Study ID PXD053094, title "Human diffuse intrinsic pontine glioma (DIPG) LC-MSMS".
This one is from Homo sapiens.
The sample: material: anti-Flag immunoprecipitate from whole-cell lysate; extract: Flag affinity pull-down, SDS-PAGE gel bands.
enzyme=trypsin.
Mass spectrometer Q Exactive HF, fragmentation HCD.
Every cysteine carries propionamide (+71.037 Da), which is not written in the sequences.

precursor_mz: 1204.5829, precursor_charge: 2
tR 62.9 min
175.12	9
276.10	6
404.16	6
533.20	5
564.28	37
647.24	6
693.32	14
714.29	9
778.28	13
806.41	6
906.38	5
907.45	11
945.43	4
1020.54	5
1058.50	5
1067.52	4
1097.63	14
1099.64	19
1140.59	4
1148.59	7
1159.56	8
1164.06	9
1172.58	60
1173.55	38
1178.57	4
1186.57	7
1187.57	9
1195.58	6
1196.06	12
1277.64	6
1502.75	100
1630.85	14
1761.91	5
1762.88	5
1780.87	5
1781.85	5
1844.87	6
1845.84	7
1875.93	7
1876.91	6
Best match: M[Oxidation]QQENMKPQEQLTLEPYER - very likely
Elemental formula: C101H162N28O36S2 | Monoisotopic mass: 2407.1148 Da | Error: +15.1 ppm | Bonds covered: 14 of 18 | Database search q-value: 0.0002 | From protein: rRNA 2'-O-methyltransferase fibrillarin (FBL, P22087) | Protein's organism: Homo sapiens | Measured neutral mass: 2407.151 Da | Order taken from the database: M1-Q2, P8-Q9, P16-E18
Fragment matches: 175.12 is y(1), 276.10 is b(2), 404.16 is b(3), 533.20 is b(4), 564.28 is y(4), 647.24 is b(5), 693.32 is y(5), 714.29 is b(6)-CH4SO, 778.28 is b(6), 806.41 is y(6), 906.38 is b(7), 907.45 is y(7), 1020.54 is y(8), 1058.50 is y(17)-NH3 2+, 1148.59 is y(9), 1195.58 is parent-H2O 2+, 1196.06 is parent-NH3 2+, 1277.64 is y(10), 1502.75 is y(12), 1630.85 is y(13), 1761.91 is y(14), 1780.87 is b(15)-CH4SO, 1844.87 is b(15), 1875.93 is y(15)